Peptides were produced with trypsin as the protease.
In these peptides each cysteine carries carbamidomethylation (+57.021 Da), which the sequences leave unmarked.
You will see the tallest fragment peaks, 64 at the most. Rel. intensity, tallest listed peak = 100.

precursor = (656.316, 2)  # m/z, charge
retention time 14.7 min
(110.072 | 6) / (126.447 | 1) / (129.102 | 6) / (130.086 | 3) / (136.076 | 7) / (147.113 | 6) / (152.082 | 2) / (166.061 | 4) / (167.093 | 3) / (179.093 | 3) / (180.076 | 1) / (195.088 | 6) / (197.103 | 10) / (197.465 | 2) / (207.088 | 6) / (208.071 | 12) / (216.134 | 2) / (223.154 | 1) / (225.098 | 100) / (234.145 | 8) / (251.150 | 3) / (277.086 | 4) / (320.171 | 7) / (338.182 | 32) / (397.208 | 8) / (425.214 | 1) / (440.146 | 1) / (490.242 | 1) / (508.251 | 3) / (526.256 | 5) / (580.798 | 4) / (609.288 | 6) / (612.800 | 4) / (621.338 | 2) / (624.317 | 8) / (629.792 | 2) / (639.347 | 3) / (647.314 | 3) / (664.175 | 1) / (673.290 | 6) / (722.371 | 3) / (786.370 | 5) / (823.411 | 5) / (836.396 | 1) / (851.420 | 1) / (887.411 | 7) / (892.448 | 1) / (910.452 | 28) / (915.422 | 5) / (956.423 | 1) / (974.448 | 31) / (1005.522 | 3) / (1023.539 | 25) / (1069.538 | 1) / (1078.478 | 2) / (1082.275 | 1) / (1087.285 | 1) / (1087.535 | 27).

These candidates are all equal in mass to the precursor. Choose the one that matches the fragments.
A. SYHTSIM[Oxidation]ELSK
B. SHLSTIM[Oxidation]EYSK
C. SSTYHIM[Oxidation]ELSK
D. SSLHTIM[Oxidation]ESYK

The peptide is SHLSTIM[Oxidation]EYSK (B). The number of matched b and y ions is 5 for A, 17 for B, 4 for C and 11 for D.

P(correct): 99%
Fragment annotation: 110.072 (immonium H) | 129.102 (y1-H2O) | 130.086 (y1-NH3) | 136.076 (immonium Y) | 147.113 (y1) | 197.103 (a2) | 207.088 (b2-H2O) | 216.134 (y2-H2O) | 223.154 (internal HL-CO) | 225.098 (b2) | 234.145 (y2) | 251.150 (internal HL) | 277.086 (internal M[Oxidation]E) | 320.171 (b6²⁺) | 338.182 (b3) | 397.208 (y3) | 425.214 (b4) | 440.146 (internal M[Oxidation]EY) | 508.251 (b5-H2O) | 526.256 (b5) | 580.798 (y10-CH4SO²⁺) | 609.288 (y5-CH4SO) | 612.800 (y10²⁺) | 621.338 (b6-H2O) | 624.317 (precursor-CH4SO²⁺) | 639.347 (b6) | 647.314 (precursor-H2O²⁺) | 673.290 (y5) | 722.371 (y6-CH4SO) | 786.370 (b7) | 851.420 (b8-CH4SO) | 887.411 (y7) | 910.452 (y8-CH4SO) | 915.422 (b8) | 956.423 (y8-H2O) | 974.448 (y8) | 1023.539 (y9-CH4SO) | 1069.538 (y9-H2O) | 1078.478 (b9) | 1087.535 (y9)